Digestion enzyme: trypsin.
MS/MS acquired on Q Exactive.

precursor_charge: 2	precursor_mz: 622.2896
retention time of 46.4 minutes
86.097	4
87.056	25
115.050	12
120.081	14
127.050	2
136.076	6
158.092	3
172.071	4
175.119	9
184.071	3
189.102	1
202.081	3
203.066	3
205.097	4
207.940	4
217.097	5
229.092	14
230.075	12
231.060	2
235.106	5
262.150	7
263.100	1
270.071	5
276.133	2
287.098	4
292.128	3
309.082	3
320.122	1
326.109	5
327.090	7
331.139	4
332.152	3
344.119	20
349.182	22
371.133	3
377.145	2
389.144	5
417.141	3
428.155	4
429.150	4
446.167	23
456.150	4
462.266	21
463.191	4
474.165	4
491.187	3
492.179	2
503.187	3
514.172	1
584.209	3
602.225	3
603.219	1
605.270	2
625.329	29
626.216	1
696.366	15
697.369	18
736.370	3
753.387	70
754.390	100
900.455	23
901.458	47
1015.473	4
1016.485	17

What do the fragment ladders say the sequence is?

The neutral mass calculated from the precursor m/z 622.2896 and charge 2+ is 1242.565 Da.

y series, C-terminal end first, starting from the mass of water plus a proton (19.018):
y1 175.119: +156.101 = R
y2 262.150: +87.031 = S
y3 349.182: +87.032 = S
y4 462.266: +113.084 = L/I
y5 625.329: +163.063 = Y
y6 696.366: +71.037 = A
y7 753.387: +57.021 = G
y8 900.455: +147.068 = F
y9 1015.473: +115.018 = D
Between the last y ion and the whole peptide (MH+): 228.10 = a gap (could be D + L/I, or E + V, or M + P, or N + N, in either order)

b series | from N-terminus | start H+ (1.007):
b? 115.050: +114.043 = maybe N, or G + G
b? 229.092: +114.042 = N
b? 344.119: +115.027 = D
b? 491.187: +147.068 = F

Sequence with mass gaps: [114.043]NDFGAYLSSR. L = Leu or Ile.

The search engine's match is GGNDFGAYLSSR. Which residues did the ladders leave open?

- GG: calculated 114.043, observed 114.043
Total: 1242.563 Da calculated, 1242.565 Da from the precursor.

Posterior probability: 0.99
Fragment assignments:
mz,ion
86.097,immonium L/I
87.056,a2
115.050,b2
120.081,immonium F
136.076,immonium Y
158.092,y1-NH3
172.071,int GN
175.119,y1
202.081,int ND-CO
205.097,int FG
229.092,b3
230.075,int ND
235.106,int AY
262.150,y2
263.100,int DF
276.133,int FGA
287.098,int GND
292.128,int GAY
320.122,int DFG
326.109,b4-H2O
327.090,b4-NH3
332.152,y3-NH3
344.119,b4
349.182,y3
377.145,int NDF
462.266,y4
463.191,a5
474.165,b5-NH3
491.187,b5
602.225,b7-NH3
625.329,y5
696.366,y6
753.387,y7
900.455,y8
1015.473,y9